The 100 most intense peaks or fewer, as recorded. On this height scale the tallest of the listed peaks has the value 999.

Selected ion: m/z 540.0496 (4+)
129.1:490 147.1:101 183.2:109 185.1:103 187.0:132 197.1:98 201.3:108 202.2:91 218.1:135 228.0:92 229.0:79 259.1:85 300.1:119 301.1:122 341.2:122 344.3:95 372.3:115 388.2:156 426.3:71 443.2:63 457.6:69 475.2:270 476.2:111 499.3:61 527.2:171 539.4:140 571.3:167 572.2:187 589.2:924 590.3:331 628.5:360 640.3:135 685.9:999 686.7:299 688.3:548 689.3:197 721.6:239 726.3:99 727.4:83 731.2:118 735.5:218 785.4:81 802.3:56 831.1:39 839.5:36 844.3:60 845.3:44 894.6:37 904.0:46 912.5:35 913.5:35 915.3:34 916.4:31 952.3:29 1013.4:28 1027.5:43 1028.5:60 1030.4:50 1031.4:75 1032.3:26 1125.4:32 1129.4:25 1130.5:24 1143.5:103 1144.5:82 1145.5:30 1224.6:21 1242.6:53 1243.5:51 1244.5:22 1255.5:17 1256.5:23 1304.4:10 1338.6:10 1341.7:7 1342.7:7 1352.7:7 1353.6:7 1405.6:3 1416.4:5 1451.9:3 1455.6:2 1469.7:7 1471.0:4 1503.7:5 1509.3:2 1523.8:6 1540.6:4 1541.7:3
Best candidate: KVIGELSGKDLDDVVNSGLAK (very high)
Modified residues: none; Calculated mass: 2156.1689 Da; Intensity explained: 63%; Backbone bonds with an ion: 14 of 20; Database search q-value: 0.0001
Labelled peaks:
129.1 → y1-H2O
147.1 → y1
218.1 → y2
228.0 → b2
341.2 → b3
388.2 → y4
475.2 → y5
476.2 → y5 isotope
499.3 → a5
527.2 → b5
571.3 → y6-H2O or b11^2
572.2 → y6-NH3
589.2 → y6
590.3 → y6 isotope
628.5 → b12^2
640.3 → b6
685.9 → b13^2
688.3 → y7
689.3 → y7 isotope
726.3 → b14-H2O^2
735.5 → b14^2
785.4 → b15^2
894.6 → b9-H2O
912.5 → b9
1027.5 → b10
1255.5 → b12
1469.7 → b14

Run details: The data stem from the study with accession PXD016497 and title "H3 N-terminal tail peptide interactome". The sample was sourced from Xenopus laevis. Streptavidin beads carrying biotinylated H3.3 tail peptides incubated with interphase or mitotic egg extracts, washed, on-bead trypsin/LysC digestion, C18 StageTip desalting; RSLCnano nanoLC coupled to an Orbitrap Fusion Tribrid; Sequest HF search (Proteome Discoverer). Conditions of this sample: material: egg extract; extract: biotinylated H3.3 N-terminal tail peptide pull-down, streptavidin beads. The protein sample was treated with trypsin for digestion. The technique used to fragment the peptides was HCD. MS2 resolution: low (0.5 m/z tolerance).